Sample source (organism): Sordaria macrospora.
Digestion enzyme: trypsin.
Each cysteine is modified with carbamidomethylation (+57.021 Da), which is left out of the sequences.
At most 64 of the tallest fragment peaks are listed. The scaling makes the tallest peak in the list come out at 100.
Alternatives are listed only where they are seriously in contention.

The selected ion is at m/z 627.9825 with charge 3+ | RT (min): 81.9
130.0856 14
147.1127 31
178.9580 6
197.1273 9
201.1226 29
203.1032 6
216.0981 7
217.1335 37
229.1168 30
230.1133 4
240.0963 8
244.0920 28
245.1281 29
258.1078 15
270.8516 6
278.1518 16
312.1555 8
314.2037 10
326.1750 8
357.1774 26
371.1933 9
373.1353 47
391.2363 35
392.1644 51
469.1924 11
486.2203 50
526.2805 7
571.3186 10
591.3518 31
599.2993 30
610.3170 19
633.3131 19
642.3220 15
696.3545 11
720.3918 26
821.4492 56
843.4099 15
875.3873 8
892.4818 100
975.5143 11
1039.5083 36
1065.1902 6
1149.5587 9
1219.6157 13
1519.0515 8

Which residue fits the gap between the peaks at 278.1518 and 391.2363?
The gap equals 113.0845 and corresponds to leucine or isoleucine (L/I), which has a residue mass of 113.0841.

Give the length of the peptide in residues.
The peptide is 16 residues long.

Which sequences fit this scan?
IDQELPFM(ox)ATESILMK
Certainty: 99%
Other possibilities: none

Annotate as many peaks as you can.
892.48 = y8; 821.45 = y7; 392.16 = PFM(ox) internal; 486.22 = b4; 373.14 = DQE internal; 217.13 = PF-CO internal; 1039.51 = y9; 391.24 = y3; 147.11 = y1; 591.35 = y5; 599.30 = b5; 229.12 = b2; 245.13 = PF internal; 201.12 = a2; 244.09 = DQ internal; 720.39 = y6; 357.18 = b3; 633.31 = y11-H2O²⁺; 610.32 = y11-CH4SO²⁺; 278.15 = y2; 642.32 = y11²⁺; 843.41 = b7; 258.11 = QE internal; 130.09 = y1-NH3; 696.35 = b6; 975.51 = y9-CH4SO; 469.19 = b4-NH3; 371.19 = QEL internal; 240.10 = QE-H2O internal; 216.10 = DQ-CO internal; 230.11 = QE-CO internal

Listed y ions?
y1, y2, y3, y5, y6, y7, y8, y9 and y11.

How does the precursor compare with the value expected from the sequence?
m/z (calc) = 627.9827; error = -0.4 ppm.